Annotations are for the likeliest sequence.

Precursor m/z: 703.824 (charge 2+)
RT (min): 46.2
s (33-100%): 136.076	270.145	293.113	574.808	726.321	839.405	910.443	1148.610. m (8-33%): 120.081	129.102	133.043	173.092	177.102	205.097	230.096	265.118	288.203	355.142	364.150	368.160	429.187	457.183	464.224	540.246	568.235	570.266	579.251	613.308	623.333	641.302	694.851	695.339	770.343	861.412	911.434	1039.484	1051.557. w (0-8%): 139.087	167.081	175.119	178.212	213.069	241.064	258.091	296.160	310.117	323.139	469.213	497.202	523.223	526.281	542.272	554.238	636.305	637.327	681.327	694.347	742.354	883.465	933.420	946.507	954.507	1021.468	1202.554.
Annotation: y2 +PG = 173.092 | y3 +P = 270.145 | y5 +GH = 464.224 | y6 +D = 579.251 | y7 +F = 726.321 | y8 +L = 839.405 | y9 +A = 910.443 | y10 +E = 1039.484 | y11 +Y = 1202.554 | b2 +GF = 205.097 | b3 +Y = 368.160 | b4 +E = 497.202 | b5 +A = 568.235 | b6 +L = 681.327 | y10-H2O = 1021.468 | a2 = 177.102 | a4 = 469.213 | a5 = 540.246 | internal YE-CO = 265.118 | internal YE = 293.113 | internal DGH = 310.117 | internal YEA = 364.150 | internal FDGH = 457.183 | imm F = 120.081 | imm Y = 136.076 | y9 iso1 = 911.434
Putative peptide: GFYEALFDGHPPG
Confidence: very strong
PTMs: none
Chemical formula: C67H87N15O19
Intensity explained: 60%
Bonds covered: 9 of 12
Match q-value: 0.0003
Peptide ends: one end was not made by the enzyme
Residues the ladder does not order: G1-F2, G9-H10, P12-G13

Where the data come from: Recorded for this sample: run type: standard; material: synthetic tryptic peptide pool. Fragmentation was carried out by HCD, with Orbitrap Fusion ETD as the instrument. Source: synthetic peptides.